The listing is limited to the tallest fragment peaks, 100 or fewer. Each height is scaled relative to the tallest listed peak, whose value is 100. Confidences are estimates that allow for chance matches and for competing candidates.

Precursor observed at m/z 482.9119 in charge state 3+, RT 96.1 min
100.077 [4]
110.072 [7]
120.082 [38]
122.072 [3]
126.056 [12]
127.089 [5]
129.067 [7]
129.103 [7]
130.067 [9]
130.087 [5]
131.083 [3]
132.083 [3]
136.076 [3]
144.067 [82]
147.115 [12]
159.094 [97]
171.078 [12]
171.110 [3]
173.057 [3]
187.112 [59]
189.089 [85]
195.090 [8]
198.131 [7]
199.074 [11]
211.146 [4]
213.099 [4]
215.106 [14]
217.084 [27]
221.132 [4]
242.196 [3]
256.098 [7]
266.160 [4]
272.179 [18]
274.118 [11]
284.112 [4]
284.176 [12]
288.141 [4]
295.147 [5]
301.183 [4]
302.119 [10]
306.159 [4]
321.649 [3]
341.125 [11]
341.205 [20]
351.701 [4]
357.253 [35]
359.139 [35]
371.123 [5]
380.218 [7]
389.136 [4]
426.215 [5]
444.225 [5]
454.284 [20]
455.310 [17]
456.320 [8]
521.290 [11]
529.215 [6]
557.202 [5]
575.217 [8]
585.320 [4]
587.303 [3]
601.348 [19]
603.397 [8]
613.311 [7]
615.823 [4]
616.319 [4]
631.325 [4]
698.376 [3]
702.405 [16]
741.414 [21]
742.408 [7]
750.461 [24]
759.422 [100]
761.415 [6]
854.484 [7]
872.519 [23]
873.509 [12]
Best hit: DTGDWIGTFLGHK
ID confidence: almost certain, 99%
Other candidates: none in contention
Mods: none | Calculated monoisotopic mass: 1445.6939 Da | Backbone bonds with an ion: 10 of 12 | Termini: one end was not made by the enzyme | Order not shown by the fragments: D1-T2, L10-G11
Identified fragments:
- y1, 147.115
- y2, 284.176
- y4, 454.284
- y5, 601.348
- y5++, 301.183
- y6, 702.405
- y6++, 351.701
- y7, 759.422
- y7++, 380.218
- y8, 872.519
- y10++, 587.303
- y11++, 615.823
- b2, 217.084
- b4, 389.136
- b5, 575.217
- y1-H2O, 129.103
- y1-NH3, 130.087
- y7-H2O, 741.414
- y7-NH3, 742.408
- y8-H2O, 854.484
- y9-NH3++, 521.290
- b2-H2O, 199.074
- b3-H2O, 256.098
- b4-H2O, 371.123
- b5-H2O, 557.202
- a2, 189.089
- int GD, 173.057
- int GH, 195.090
- int DW, 302.119
- int GDW, 359.139
- H immonium, 110.072
- F immonium, 120.082
- W immonium, 159.094
- y11++ iso1, 616.319

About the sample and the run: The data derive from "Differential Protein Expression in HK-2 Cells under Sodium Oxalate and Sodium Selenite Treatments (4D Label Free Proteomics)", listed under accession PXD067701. The sample was obtained from Homo sapiens. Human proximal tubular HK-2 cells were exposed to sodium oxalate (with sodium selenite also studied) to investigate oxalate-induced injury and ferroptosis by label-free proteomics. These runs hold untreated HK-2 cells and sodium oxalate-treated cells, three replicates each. The sample: strain: HK-2; material: cells. enzyme=trypsin. Instrument: Q Exactive (fragmentation by HCD).